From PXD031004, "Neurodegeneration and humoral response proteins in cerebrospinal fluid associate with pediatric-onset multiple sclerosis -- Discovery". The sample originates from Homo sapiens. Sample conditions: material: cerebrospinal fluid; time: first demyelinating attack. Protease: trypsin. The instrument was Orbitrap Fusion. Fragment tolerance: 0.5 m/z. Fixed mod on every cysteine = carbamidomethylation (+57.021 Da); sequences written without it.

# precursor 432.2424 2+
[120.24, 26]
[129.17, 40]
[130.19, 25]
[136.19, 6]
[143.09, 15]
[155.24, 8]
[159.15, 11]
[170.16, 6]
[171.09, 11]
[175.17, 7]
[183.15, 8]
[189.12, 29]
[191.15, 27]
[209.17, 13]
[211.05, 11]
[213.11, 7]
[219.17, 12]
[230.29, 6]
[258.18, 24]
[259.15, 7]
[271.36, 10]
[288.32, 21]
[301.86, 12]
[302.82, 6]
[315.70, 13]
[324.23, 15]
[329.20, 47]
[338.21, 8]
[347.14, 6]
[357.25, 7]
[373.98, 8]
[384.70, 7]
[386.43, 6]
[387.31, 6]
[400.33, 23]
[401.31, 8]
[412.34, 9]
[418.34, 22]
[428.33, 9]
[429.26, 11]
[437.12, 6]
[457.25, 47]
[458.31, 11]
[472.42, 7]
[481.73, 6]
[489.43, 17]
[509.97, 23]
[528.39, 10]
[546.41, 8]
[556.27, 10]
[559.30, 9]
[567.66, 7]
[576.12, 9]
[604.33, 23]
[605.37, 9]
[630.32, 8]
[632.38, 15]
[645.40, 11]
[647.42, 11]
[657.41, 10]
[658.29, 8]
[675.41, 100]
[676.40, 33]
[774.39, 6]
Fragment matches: imm. F (120.24), imm. W (159.15), y2-H2O (171.09), y2 (189.12), a2 (191.15), b2 (219.17), b3-H2O (329.20), b3 (347.14), b4-H2O (400.33), b4 (418.34), b5 (604.33), b5 13C (605.37), y6 (645.40), a6 (647.42), b6-H2O (657.41), b6 (675.41), b6 13C (676.40), b7 (774.39)
What it could be: {"AFKAWAVA": "98%"}
Intensity explained: 44%
Protein's organism: Homo sapiens
Precursor neutral mass: 862.470 Da
Cleavage: one end was not made by the enzyme
Residues the ladder does not order: A1-F2